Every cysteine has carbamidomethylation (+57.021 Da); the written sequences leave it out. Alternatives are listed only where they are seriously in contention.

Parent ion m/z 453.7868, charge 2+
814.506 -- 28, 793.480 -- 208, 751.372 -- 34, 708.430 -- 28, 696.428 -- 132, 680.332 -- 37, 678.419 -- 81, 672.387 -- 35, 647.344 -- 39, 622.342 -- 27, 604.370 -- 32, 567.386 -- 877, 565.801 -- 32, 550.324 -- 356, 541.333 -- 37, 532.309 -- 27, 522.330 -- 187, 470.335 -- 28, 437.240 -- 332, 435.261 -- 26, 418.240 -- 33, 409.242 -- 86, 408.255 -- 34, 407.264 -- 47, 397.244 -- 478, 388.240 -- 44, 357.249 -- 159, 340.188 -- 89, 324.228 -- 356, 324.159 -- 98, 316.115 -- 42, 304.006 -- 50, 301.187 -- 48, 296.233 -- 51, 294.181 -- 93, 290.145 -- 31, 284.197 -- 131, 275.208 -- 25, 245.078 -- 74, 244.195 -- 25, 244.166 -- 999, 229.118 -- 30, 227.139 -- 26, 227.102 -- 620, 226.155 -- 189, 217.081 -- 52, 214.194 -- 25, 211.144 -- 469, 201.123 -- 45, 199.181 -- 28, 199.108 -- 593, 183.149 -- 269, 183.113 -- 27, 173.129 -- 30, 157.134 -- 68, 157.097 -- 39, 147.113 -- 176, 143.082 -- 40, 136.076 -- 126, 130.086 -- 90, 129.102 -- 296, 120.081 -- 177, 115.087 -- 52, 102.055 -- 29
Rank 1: IPEPIIPK (0.99)
PTMs: none
Explained intensity: 81%
Bond coverage: 7 of 7
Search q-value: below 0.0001
Protein's organism: Helicobacter cinaedi
Precursor neutral mass: 905.559 Da
Order not fixed by the main ion series: none
Peak annotations: immonium E at 102.055; y(1)-H2O at 129.102; y(1)-NH3 at 130.086; y(1) at 147.113; a(2) at 183.149; int(PE-CO) at 199.108; b(2) at 211.144; y(2)-H2O at 226.155; int(PE) at 227.102; y(2)-NH3 at 227.139; y(2) at 244.166; y(5)++ at 284.197; int(PII) at 324.228; b(3) at 340.188; y(3) at 357.249; y(7)-H2O++ at 388.240; y(7)++ at 397.244; a(4) at 409.242; b(4) at 437.240; y(4) at 470.335; a(5) at 522.330; b(5)-H2O at 532.309; b(5) at 550.324; y(5) at 567.386; y(6)-H2O at 678.419; y(6) at 696.428; y(7) at 793.480

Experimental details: The sample material stems from Helicobacter cinaedi CCUG 18818 = ATCC BAA-847. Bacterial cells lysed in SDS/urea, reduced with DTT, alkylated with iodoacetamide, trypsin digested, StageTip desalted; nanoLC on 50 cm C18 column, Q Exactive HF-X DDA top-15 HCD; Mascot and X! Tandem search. Experimental condition: strain: ATCC BAA-847. enzyme=trypsin.